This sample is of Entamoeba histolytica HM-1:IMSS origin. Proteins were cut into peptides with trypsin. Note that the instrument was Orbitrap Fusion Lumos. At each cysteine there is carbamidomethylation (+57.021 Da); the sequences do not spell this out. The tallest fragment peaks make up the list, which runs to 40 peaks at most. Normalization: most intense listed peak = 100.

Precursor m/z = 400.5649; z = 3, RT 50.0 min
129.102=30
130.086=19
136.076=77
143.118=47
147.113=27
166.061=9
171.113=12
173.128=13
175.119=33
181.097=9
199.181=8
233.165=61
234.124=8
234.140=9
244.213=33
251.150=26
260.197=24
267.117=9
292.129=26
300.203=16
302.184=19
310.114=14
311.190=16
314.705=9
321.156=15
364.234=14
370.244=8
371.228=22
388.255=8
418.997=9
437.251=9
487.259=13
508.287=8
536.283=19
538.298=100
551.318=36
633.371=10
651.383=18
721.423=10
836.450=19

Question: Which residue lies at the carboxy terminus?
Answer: K, lysine.

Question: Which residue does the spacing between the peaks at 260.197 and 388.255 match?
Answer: Measured gap 128.058 versus residue mass 128.059: a match to glutamine (Q).

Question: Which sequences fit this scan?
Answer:
#1 ILHN[Deamidated]GIYQIK - 99%

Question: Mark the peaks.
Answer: 136.076 [immonium Y] | 551.318 [y4] | 129.102 [y1-H2O] | 147.113 [y1] | 260.197 [y2] | 371.228 [y3-NH3] | 130.086 [y1-NH3] | 536.283 [b5] | 836.450 [y7] | 310.114 [HN[Deamidated]G internal] | 364.234 [b3] | 487.259 [y8++] | 721.423 [y6] | 199.181 [a2] | 370.244 [y3-H2O] | 508.287 [a5] | 388.255 [y3]

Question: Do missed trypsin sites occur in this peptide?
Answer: No site was missed.

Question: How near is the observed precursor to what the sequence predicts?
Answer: Referenced to the computed m/z of 400.5643, the error is +1.5 ppm.

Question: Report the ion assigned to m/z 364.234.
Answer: Assignment for m/z 364.234: b3, i.e. the first 3 residues (ILH), charge 1+.